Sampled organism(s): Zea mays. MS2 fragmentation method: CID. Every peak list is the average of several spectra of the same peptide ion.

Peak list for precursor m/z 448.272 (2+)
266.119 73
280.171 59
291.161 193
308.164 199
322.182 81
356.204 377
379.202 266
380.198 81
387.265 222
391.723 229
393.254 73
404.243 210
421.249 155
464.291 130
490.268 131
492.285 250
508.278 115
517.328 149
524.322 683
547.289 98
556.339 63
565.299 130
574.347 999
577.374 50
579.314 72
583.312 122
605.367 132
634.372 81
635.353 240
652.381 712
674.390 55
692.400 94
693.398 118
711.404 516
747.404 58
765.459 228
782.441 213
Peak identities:
y3	291.161
y4	404.243
y5	517.328
y6	574.347
y7	711.404
y7++	356.204
y8	782.441
y8++	391.723
b3	322.182
b4	379.202
b5	492.285
b6	605.367
b7	692.400
y6-H2O	556.339
y7-H2O	693.398
b7-H2O	674.390
a5	464.291
a6	577.374
int. AHG	266.119
int. HGL	308.164
int. HGLL	421.249
Sequence: LAHGLLSGK
How sure: 0.99
Alternative assignments: n/a
Calculated monoisotopic mass: 894.5287 Da; Share of listed intensity explained: 59%; Bond coverage: 7 of 8